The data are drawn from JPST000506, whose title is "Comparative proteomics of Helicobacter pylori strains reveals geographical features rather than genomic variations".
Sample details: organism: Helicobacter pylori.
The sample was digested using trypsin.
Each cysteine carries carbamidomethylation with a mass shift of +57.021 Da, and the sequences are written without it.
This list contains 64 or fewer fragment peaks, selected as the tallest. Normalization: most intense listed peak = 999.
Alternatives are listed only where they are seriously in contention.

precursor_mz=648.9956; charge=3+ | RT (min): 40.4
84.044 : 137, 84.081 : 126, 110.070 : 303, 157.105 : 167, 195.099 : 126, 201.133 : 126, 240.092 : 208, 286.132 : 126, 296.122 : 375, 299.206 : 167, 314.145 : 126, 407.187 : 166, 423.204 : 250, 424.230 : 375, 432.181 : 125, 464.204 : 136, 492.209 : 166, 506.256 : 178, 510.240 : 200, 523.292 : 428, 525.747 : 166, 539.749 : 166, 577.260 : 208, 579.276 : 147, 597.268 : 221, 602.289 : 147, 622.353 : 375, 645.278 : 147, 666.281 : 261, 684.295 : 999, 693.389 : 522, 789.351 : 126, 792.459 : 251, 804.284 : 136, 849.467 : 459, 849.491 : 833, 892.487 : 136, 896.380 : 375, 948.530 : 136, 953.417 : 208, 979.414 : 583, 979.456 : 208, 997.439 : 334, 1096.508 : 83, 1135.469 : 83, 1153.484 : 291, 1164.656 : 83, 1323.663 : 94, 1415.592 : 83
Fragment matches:
ion	m/z
y3+ +NYK	424.230
y4+ +V	523.292
y5+ +V	622.353
y6+ +A	693.389
y7+ +V	792.459
y8+ +G	849.491
y9+ +V	948.530
y11+ +DT	1164.656
b4+	423.204
b5+ +S	510.240
b6+ +S	597.268
b7+ +S	684.295
b9+ +PD	896.380
b10+ +T	997.439
b11+ +V	1096.508
b12+ +G	1153.484
b12++	577.260
b14+ +VA	1323.663
y3-NH3+	407.187
y4-NH3+	506.256
b5-H2O+	492.209
b6-H2O+	579.276
b7-H2O+	666.281
b10-H2O+	979.414
b11-H2O++	539.749
b12-H2O+	1135.469
imm. K-NH3	84.081
imm. H	110.070
Hits:
1. HGDISSSPDTVGVAVVNYK [near certain]
Mods: none; Formula: C84H133N23O30; Precursor mass error: +3.1 ppm; Share of listed intensity explained: 69%; Protein match: Aliphatic amidase (amiE, O25067); Measured neutral mass: 1943.965 Da; Order not fixed by the main ion series: H1-I4, N17-K19